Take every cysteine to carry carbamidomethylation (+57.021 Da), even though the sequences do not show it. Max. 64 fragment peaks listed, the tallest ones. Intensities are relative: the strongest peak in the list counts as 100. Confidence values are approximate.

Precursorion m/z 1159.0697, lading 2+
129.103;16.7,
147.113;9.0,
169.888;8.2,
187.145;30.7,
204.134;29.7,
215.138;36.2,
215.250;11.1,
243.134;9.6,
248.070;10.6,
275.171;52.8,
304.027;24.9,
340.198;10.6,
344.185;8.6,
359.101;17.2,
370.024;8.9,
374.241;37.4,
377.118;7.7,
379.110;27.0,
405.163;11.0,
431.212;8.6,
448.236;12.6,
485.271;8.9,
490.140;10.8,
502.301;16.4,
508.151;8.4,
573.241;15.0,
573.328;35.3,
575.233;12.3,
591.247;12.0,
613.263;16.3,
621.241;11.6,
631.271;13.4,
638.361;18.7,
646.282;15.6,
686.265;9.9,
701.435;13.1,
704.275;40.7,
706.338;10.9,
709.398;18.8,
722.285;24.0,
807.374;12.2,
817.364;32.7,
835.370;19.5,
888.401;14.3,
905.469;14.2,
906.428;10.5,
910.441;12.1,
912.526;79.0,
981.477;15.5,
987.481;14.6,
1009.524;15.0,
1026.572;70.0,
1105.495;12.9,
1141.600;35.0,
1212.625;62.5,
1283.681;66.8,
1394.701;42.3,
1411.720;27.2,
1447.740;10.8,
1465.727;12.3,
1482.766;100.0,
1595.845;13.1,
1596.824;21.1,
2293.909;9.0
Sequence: TLESCMIAQAADNPNKAQVAGK (0.99)
Formula: C95H161N29O34S2 | Monoisotopic mass: 2316.1202 Da | Intensity explained: 79% | Cleavages seen: 19 of 21 | From protein: Periplasmic protein (HCBAA847_0985, A0AAI8MMC7)
Peaks accounted for: 129.103 y1-H2O+; 147.113 y1+; 187.145 a2+; 204.134 y2+; 215.138 b2+; 243.134 int(LE); 248.070 int(SC); 275.171 y3+; 340.198 int(PNK); 344.185 b3+; 374.241 y4+; 379.110 int(SCM); 405.163 int(CMI); 431.212 b4+; 485.271 y5-NH3+; 502.301 y5+; 508.151 int(ESCM); 573.241 b5-H2O+; 573.328 y6+; 591.247 b5+; 638.361 int(PNKAQV); 701.435 y7+; 704.275 b6-H2O+; 722.285 b6+; 807.374 a7+; 817.364 b7-H2O+; 835.370 b7+; 888.401 b8-H2O+; 912.526 y9+; 987.481 y19++; 1009.524 y10-NH3+; 1026.572 y10+; 1105.495 b10+; 1141.600 y11+; 1212.625 y12+; 1283.681 y13+; 1394.701 y14-NH3+; 1411.720 y14+; 1465.727 y15-NH3+; 1482.766 y15+; 1595.845 y16+

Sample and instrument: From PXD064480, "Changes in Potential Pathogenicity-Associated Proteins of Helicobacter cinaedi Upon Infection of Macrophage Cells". Sample from Helicobacter cinaedi CCUG 18818 = ATCC BAA-847. Sample conditions: strain: ATCC BAA-847. The peptides result from digestion with trypsin. Analysis was carried out on Q Exactive HF.